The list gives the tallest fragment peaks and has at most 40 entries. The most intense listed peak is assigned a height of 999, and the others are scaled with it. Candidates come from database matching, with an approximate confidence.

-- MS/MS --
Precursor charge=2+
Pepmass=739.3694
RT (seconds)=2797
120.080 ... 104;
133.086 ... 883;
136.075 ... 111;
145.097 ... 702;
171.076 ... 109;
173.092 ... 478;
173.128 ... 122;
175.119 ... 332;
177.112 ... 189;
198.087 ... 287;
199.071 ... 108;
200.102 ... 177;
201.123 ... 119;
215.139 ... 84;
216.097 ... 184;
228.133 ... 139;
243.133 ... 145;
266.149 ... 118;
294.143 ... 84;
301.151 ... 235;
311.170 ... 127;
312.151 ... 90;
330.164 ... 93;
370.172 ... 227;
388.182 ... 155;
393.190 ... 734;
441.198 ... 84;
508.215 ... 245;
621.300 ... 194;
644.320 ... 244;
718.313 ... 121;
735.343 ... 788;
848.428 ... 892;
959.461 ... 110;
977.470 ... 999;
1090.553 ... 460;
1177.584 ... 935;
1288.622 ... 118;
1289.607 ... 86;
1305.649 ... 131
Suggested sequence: TAQSLEINLDSMR (prob. 99%)
Molecular formula: C60H104N18O23S
Calculated mass: 1476.7242 Da
Precursor error: +0.0 ppm
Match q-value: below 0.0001
Order not shown by the fragments: T1-A2, S11-M12
Ion assignments: {"y1 +R": 175.12, "y3 +SM": 393.19, "y4 +D": 508.22, "y5 +L": 621.30, "y6 +N": 735.34, "y7 +I": 848.43, "y8 +E": 977.47, "y9 +L": 1090.55, "y10 +S": 1177.58, "y11 +Q": 1305.65, "b2 +TA": 173.09, "b3 +Q": 301.15, "b4 +S": 388.18, "y6-NH3": 718.31, "y8-H2O": 959.46, "y11-NH3": 1288.62, "y11-H2O++": 644.32, "b4-H2O": 370.17, "a2": 145.10, "int. SL-CO": 173.13, "int. QS-H2O": 198.09, "int. AQ": 200.10, "int. SL": 201.12, "int. LE-CO": 215.14, "int. QS": 216.10, "int. IN": 228.13, "int. LE": 243.13, "int. SLE": 330.16}

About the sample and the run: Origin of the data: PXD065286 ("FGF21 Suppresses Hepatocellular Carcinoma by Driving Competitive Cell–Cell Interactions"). The sample originates from Canis lupus familiaris. Sample conditions: strain: MDCK; material: cells; genotype: FLAG-tagged ASK1 stable expression with tetracycline-inducible Scrib shRNA; extract: biotin switch, anti-FLAG immunoprecipitation of ASK1, trypsin digest. The peptides come from proteins digested with trypsin. The experiment used Q Exactive as its mass spectrometer.